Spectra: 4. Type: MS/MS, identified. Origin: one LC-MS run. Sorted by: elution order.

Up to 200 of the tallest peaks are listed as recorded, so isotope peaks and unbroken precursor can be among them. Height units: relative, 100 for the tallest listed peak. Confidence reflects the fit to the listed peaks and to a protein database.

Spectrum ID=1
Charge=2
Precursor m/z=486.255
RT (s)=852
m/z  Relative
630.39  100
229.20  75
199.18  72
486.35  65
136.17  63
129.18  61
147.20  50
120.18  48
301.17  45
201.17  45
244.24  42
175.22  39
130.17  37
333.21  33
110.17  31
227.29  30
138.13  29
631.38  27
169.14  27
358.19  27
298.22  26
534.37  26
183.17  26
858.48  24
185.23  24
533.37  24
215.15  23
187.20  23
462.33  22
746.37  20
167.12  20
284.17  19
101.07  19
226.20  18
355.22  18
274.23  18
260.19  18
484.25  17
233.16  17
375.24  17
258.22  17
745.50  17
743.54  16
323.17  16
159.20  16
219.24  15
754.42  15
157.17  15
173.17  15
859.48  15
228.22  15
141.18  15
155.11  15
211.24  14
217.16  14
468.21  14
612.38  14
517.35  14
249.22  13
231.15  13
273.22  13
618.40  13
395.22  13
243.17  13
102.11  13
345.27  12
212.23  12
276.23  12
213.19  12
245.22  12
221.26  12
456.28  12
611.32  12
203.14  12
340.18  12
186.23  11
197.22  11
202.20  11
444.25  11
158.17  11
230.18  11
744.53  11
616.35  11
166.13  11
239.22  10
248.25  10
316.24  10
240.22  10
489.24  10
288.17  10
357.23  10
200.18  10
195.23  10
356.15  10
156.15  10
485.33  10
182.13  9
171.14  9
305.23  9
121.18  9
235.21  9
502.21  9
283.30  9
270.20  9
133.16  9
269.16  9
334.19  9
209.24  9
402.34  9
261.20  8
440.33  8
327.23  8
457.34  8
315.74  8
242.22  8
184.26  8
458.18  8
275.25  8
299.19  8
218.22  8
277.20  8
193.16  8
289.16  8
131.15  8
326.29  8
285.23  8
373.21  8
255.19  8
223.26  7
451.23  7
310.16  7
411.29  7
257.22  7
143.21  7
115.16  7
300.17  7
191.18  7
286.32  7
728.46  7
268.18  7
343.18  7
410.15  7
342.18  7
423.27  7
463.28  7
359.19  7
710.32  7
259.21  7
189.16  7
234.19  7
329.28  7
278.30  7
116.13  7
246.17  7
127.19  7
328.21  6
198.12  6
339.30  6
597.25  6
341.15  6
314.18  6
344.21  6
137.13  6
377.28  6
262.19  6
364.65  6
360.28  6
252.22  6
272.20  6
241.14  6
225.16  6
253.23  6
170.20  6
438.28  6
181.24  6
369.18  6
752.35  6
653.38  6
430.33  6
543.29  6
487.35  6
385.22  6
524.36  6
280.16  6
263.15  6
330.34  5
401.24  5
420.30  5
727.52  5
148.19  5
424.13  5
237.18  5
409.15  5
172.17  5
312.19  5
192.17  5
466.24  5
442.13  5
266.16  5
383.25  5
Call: IDLPAEGEK 99%
Peak labels:
147.20 y(1)
276.23 y(2)
333.21 y(3)
462.33 y(4)
533.37 y(5)
630.39 y(6)
743.54 y(7)
858.48 y(8)
229.20 b(2)
342.18 b(3)
129.18 y(1)-H2O
201.17 a(2)
463.28 y(4) M+1
631.38 y(6) M+1
859.48 y(8) M+1

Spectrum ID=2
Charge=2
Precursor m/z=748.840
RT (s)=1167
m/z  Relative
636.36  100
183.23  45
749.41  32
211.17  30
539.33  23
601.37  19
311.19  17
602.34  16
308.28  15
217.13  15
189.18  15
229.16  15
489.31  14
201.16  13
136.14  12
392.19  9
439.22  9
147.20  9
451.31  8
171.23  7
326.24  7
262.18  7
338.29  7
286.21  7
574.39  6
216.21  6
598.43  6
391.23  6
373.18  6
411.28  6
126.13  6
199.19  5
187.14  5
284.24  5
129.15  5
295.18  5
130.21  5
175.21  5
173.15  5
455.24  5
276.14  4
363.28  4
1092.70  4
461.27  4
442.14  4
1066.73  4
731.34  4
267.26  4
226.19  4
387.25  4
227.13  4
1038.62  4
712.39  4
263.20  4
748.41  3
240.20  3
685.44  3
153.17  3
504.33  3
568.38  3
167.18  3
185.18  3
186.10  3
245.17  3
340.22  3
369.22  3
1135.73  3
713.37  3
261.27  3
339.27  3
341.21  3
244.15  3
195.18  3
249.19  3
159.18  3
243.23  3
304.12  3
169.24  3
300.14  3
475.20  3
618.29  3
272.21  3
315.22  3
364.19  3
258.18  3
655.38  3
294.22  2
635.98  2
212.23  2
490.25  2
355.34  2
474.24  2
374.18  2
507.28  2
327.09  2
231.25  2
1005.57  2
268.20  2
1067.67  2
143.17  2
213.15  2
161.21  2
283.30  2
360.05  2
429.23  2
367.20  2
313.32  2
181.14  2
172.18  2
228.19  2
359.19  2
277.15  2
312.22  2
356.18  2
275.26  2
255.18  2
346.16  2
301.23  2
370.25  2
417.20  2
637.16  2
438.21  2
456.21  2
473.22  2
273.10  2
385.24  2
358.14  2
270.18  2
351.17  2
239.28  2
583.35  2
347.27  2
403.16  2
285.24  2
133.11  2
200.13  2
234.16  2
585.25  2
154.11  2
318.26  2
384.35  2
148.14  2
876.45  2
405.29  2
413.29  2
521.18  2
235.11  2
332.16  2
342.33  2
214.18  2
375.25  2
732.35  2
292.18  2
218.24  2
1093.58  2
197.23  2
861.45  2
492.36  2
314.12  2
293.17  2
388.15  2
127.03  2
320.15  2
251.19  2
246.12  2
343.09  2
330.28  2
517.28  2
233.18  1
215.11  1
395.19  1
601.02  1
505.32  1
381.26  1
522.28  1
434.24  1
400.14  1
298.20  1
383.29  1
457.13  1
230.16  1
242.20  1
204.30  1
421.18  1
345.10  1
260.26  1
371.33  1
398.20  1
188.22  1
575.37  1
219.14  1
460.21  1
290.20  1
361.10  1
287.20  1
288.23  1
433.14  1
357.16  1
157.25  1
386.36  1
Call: SESTSEFQPLEDK 99%
Peak labels:
147.20 y(1)
262.18 y(2)
391.23 y(3)
504.33 y(4)
601.37 y(5)
439.22 y(7)++
1005.57 y(8)
217.13 b(2)
304.12 b(3)
199.19 b(2)-H2O
286.21 b(3)-H2O
387.25 b(4)-H2O
474.24 b(5)-H2O
189.18 a(2)
276.14 a(3)

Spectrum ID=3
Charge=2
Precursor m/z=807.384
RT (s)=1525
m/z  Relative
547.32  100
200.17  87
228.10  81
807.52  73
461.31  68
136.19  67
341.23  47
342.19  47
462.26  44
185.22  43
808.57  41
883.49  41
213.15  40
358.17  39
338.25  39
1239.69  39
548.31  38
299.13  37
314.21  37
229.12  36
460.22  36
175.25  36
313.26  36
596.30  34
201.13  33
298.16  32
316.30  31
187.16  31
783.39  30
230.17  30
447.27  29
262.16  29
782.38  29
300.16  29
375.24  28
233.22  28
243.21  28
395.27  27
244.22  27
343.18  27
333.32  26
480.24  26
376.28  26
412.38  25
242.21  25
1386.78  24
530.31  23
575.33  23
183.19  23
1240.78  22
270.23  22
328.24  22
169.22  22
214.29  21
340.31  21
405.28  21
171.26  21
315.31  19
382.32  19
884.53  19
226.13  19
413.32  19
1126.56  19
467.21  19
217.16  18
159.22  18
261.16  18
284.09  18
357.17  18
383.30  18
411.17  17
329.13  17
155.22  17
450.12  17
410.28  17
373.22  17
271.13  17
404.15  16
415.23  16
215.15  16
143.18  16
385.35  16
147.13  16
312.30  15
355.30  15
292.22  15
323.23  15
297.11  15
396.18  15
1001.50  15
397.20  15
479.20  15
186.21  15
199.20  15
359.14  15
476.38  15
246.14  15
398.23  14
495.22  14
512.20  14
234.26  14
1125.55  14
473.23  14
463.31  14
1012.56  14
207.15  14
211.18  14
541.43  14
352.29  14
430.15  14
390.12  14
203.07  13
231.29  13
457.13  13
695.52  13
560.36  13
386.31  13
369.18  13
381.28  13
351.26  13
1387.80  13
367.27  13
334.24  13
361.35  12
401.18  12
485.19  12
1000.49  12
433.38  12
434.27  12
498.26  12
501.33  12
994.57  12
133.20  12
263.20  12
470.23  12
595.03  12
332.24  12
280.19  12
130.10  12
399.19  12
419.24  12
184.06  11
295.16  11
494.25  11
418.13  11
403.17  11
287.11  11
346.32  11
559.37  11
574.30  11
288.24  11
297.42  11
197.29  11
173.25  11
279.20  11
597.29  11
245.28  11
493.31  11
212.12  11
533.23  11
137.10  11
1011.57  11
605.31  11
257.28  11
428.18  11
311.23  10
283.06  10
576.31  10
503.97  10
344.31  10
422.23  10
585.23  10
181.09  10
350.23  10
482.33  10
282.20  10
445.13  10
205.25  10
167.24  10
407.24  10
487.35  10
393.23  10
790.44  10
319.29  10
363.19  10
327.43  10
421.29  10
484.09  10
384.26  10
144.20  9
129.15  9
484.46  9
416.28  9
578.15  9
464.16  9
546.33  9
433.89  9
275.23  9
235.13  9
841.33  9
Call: NLFNNQTSVEEYR 95%
Peak labels:
175.25 y(1)
338.25 y(2)
467.21 y(3)
596.30 y(4)
782.38 y(6)
883.49 y(7)
1011.57 y(8)
1125.55 y(9)
1239.69 y(10)
1386.78 y(11)
228.10 b(2)
375.24 b(3)
211.18 b(2)-NH3
358.17 b(3)-NH3
1001.50 b(9)-NH3
200.17 a(2)
461.31 a(4)
575.33 a(5)
136.19 immonium Y
597.29 y(4) M+1
884.53 y(7) M+1
1240.78 y(10) M+1
1387.80 y(11) M+1

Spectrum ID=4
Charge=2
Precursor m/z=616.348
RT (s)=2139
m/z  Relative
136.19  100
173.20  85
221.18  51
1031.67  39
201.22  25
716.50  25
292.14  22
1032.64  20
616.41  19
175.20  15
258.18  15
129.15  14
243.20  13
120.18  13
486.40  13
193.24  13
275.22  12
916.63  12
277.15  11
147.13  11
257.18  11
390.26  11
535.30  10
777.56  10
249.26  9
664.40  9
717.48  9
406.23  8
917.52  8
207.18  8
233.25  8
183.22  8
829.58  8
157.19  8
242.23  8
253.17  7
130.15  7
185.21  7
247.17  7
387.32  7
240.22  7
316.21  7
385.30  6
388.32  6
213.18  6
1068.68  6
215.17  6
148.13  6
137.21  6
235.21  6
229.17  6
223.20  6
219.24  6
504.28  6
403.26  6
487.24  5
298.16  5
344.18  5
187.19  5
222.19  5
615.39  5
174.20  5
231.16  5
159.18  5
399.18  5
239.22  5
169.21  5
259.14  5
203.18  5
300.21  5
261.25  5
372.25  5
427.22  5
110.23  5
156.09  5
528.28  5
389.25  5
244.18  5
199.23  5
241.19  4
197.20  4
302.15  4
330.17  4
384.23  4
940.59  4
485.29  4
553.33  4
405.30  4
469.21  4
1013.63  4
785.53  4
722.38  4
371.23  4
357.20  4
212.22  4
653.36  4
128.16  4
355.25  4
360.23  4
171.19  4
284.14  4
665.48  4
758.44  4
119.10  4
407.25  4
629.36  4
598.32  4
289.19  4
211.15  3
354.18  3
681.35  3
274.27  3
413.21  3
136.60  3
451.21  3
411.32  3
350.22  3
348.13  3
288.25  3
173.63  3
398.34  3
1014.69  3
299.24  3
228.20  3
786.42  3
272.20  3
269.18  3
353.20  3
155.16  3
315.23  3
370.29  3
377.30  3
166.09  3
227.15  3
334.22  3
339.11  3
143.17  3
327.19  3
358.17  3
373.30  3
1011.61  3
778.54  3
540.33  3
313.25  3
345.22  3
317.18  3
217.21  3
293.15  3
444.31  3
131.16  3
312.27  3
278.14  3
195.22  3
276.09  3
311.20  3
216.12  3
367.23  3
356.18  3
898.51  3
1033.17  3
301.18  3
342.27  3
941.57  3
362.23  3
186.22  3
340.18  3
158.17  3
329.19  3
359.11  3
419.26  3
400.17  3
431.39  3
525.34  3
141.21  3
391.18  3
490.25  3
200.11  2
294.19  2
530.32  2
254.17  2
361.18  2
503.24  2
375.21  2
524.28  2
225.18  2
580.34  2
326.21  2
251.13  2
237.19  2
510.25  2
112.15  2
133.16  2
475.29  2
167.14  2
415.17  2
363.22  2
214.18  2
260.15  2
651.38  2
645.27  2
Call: TVDSLTEVLVR 95%
Peak labels:
175.20 y(1)
274.27 y(2)
387.32 y(3)
486.40 y(4)
716.50 y(6)
829.58 y(7)
916.63 y(8)
1031.67 y(9)
201.22 b(2)
316.21 b(3)
403.26 b(4)
257.18 y(2)-NH3
1013.63 y(9)-H2O
183.22 b(2)-H2O
940.59 b(9)-H2O
173.20 a(2)
288.25 a(3)
375.21 a(4)
487.24 y(4) M+1
717.48 y(6) M+1
917.52 y(8) M+1
941.57 b(9)-H2O M+1
1032.64 y(9) M+1

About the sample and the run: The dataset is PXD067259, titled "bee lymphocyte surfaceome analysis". This sample is of Apis mellifera origin. Recorded for this sample: material: hemocytes; extract: cell-surface tryptic shaving peptides. The sample was digested using trypsin. Instrument and fragmentation method: Orbitrap Exploris 240, HCD. Fragment tolerance: 0.5 m/z.